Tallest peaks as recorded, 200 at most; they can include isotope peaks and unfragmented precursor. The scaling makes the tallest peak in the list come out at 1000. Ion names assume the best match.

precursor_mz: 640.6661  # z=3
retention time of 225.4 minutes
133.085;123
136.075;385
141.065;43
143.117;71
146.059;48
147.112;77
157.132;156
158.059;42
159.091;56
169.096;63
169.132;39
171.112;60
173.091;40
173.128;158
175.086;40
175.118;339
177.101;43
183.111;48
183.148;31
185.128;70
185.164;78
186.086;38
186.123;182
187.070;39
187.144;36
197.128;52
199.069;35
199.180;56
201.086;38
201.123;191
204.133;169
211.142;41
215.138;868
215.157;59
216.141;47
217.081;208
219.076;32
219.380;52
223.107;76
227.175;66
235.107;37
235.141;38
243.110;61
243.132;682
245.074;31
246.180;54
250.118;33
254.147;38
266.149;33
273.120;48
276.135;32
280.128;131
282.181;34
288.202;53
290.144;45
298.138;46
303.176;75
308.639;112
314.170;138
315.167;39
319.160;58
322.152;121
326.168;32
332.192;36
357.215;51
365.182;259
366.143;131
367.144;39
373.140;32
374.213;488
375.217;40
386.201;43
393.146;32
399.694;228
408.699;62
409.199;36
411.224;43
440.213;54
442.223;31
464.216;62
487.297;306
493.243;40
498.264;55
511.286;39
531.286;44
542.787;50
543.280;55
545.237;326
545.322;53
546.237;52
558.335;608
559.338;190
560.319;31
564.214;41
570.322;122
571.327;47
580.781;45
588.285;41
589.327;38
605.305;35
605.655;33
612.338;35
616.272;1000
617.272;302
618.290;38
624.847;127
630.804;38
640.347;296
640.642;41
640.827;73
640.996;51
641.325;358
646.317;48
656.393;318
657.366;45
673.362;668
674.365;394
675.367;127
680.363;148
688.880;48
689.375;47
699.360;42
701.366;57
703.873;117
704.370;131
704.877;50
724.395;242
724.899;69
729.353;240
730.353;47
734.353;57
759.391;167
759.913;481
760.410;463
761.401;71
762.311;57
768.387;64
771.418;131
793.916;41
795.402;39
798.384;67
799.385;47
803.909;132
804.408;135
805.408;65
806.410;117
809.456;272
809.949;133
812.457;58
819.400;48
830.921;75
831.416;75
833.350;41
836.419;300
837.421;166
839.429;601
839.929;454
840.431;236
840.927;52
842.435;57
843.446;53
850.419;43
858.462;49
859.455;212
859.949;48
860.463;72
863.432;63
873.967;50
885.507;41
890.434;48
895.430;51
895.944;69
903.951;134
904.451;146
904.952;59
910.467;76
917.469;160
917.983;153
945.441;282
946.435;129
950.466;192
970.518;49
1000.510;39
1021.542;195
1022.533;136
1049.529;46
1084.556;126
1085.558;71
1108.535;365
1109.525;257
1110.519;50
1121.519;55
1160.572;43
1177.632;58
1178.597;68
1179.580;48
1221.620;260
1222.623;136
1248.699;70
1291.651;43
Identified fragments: 175.118 y1 +R, 303.176 y2 +Q, 374.213 y3 +A, 487.297 y4 +I, 558.335 y5 +A, 673.362 y6 +D, 836.419 y7 +Y, 950.466 y8 +N, 1108.535 y10 +SA, 1221.620 y11 +L, 703.873 y12++ +K[Carbamidomethyl], 768.387 y13++ +E, 803.909 y14++ +A, 839.429 y15++ +A, 903.951 y16++ +E, 243.132 b2 +LE, 314.170 b3 +A, 699.360 b6 +AEK[Carbamidomethyl], 812.457 b7 +L, 970.518 b9 +SA, 1084.556 b10 +N, 542.787 b10++, 819.400 y7-NH3, 759.391 y13-H2O++, 795.402 y14-NH3++, 830.921 y15-NH3++, 895.430 y16-NH3++, 215.138 a2, 157.132 int(AI-CO), 173.091 int(EA-CO), 173.128 int(LS-CO), 183.111 int(LS-H2O), 185.128 int(AI), 186.086 int(AN), 187.070 int(DA), 201.086 int(EA), 201.123 int(LS), 273.120 int(SAN), 315.167 int(EK[Carbamidomethyl]), 386.201 int(AEK[Carbamidomethyl]), 136.075 Imm-Y, 216.141 a2 isotope, 375.217 y3 isotope, 559.338 y5 isotope, 674.365 y6 isotope, 675.367 y6 2nd isotope, 704.370 y12++ isotope, 704.877 y12++ 2nd isotope, 804.408 y14++ isotope, 831.416 y15-NH3++ isotope, 837.421 y7 isotope, 839.929 y15++ isotope, 840.431 y15++ 2nd isotope, 840.927 y15++ 3rd isotope, 904.451 y16++ isotope, 904.952 y16++ 2nd isotope, 1085.558 b10 isotope, 1222.623 y11 isotope
Top candidate: LEAAEK[Carbamidomethyl]LSANYDAIAQR
Chance of being right: 0.85
Runners-up: anything else (prob. 0.15)
Elemental formula: C82H134N24O29 | Calculated mass: 1918.9749 Da | Precursor mass error: +0.8 ppm | Share of listed intensity explained: 45% | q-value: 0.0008 | Stretches of unproven order: S8-A9

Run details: Proteins extracted in 2% SDC with sonication, reduced, alkylated and digested twice with trypsin, desalted on C18 tips; label-free reverse-phase nanoLC (180 min gradient) on a Q Exactive Plus, positive mode, top-10 HCD. Recorded for this sample: organism: Synechococcus; treatment: cyanophage infection. enzyme=trypsin. The experiment used HCD for fragmentation.